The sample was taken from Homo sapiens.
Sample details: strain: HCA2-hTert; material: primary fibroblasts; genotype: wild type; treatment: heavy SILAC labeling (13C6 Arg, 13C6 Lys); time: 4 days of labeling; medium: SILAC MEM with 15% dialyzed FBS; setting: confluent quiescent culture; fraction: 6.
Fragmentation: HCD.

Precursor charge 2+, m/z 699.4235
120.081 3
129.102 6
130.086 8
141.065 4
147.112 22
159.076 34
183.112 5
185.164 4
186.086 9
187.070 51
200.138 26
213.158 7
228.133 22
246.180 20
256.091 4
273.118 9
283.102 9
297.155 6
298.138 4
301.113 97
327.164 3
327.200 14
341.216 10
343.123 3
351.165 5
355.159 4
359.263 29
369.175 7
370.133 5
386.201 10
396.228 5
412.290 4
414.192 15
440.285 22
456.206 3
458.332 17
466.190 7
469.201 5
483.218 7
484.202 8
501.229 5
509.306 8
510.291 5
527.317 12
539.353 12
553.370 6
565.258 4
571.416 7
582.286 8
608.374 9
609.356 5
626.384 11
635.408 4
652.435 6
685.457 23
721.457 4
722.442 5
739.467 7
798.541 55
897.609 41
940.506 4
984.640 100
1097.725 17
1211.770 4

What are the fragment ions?
y1 = 147.112 | y2 = 246.180 | y3 = 359.263 | y4 = 458.332 | y5 = 571.416 | y6 = 685.457 | y7 = 798.541 | y8 = 897.609 | y9 = 984.640 | y10 = 1097.725 | y11 = 1211.770 | b2 = 187.070 | b3 = 301.113 | b4 = 414.192 | b5 = 501.229 | b9 = 940.506 | y1-H2O = 129.102 | y1-NH3 = 130.086 | b3-H2O = 283.102 | b5-H2O = 483.218 | b5-NH3 = 484.202 | b6-H2O = 582.286 | a2 = 159.076 | a3 = 273.118 | a4 = 386.201 | int VL-CO = 185.164 | int AN = 186.086 | int NL-CO = 200.138 | int VL = 213.158 | int NL = 228.133 | int VLN = 327.200 | int LNL = 341.216 | int VLNL = 440.285

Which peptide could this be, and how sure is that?
DANLSVLNLVIVK [99%]

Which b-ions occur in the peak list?
b2, b3, b4, b5 and b9.